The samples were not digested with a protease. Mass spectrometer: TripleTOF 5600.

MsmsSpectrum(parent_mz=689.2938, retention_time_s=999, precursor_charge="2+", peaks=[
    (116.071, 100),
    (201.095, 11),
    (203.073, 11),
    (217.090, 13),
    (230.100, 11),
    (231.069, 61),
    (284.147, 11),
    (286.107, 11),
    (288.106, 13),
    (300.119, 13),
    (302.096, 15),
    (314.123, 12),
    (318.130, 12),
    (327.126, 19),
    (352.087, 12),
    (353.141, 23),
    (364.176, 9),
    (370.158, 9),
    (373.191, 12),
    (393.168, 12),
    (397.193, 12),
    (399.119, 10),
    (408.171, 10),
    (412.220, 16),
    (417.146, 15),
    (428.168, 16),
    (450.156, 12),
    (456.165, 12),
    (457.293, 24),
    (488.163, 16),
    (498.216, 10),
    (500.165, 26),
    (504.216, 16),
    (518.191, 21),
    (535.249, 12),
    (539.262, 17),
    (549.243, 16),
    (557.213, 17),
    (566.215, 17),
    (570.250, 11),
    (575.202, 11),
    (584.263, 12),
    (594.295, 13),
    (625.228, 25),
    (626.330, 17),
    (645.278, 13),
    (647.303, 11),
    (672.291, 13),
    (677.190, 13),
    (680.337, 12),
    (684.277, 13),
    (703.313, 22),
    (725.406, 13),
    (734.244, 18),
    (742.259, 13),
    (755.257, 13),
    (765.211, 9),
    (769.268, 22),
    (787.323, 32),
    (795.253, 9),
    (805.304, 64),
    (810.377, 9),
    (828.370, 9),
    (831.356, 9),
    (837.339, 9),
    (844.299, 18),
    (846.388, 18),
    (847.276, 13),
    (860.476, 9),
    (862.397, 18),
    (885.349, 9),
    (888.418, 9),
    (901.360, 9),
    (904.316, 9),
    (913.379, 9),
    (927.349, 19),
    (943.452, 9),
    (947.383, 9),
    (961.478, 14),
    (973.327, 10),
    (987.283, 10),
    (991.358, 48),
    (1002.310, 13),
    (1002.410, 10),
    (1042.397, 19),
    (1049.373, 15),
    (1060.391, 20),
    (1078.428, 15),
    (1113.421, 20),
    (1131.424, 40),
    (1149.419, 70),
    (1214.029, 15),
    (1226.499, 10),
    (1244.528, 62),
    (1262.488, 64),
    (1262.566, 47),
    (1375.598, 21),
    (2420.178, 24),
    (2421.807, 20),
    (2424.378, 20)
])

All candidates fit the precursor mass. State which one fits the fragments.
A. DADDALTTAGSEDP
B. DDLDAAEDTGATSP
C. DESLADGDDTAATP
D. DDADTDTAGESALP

It's D: DDADTDTAGESALP.

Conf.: 90%
Explained peaks: {"116.071": "y1", "203.073": "a2", "231.069": "b2", "300.119": "int TDT-H2O", "302.096": "b3", "318.130": "int TDT", "399.119": "b4-H2O", "500.165": "b5-H2O", "518.191": "b5", "626.330": "y7-H2O", "734.244": "b7", "805.304": "b8", "844.299": "b9-H2O", "943.452": "y10-H2O", "961.478": "y10", "973.327": "b10-H2O", "991.358": "b10", "1060.391": "b11-H2O", "1078.428": "b11", "1131.424": "b12-H2O", "1149.419": "b12", "1244.528": "b13-H2O", "1262.488": "b13", "1262.566": "y13"}